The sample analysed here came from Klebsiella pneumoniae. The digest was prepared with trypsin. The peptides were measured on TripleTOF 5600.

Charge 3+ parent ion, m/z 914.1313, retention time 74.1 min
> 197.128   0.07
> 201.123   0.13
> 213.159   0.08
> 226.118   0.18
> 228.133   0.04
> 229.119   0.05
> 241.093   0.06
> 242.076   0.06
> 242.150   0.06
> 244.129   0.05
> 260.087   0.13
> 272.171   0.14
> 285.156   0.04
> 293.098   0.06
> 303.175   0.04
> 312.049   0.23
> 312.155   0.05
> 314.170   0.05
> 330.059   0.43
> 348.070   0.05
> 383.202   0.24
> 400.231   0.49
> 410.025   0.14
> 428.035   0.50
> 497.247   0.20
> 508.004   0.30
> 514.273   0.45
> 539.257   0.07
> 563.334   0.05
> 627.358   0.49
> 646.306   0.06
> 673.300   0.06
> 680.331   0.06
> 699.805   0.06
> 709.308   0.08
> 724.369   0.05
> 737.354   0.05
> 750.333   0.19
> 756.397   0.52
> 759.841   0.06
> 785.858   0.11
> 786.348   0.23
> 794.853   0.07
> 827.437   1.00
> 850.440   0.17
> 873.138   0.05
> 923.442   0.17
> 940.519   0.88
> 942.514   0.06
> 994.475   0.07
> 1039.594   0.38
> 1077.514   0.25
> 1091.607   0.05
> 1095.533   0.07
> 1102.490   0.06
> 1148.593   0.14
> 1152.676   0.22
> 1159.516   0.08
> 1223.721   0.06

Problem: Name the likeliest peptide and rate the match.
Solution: N(deam)GSYPSGHTSIGWATALVLAEINPQR, 0.95

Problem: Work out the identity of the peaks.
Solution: 303.175 -> y2, 400.231 -> y3, 514.273 -> y4, 627.358 -> y5, 756.397 -> y6, 827.437 -> y7, 940.519 -> y8, 1039.594 -> y9, 1152.676 -> y10, 1223.721 -> y11, 260.087 -> b3, 1102.490 -> b11, 1159.516 -> b12, 673.300 -> b13++, 794.853 -> b16++, 383.202 -> y3-NH3, 497.247 -> y4-NH3, 242.076 -> b3-H2O, 699.805 -> b14-H2O++, 750.333 -> b15-H2O++, 785.858 -> b16-H2O++, 786.348 -> b16-NH3++, 201.123 -> int(SI), 213.159 -> int(LV), 226.118 -> int(PQ), 228.133 -> int(IN), 244.129 -> int(ATA), 314.170 -> int(LAE)

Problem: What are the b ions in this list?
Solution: b3, b11, b12, b13 and b16.

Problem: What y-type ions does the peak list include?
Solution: y2, y3, y4, y5, y6, y7, y8, y9, y10 and y11.

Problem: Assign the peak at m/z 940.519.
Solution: m/z 940.519 corresponds to y8, i.e. the last 8 residues (LAEINPQR), charge 1+.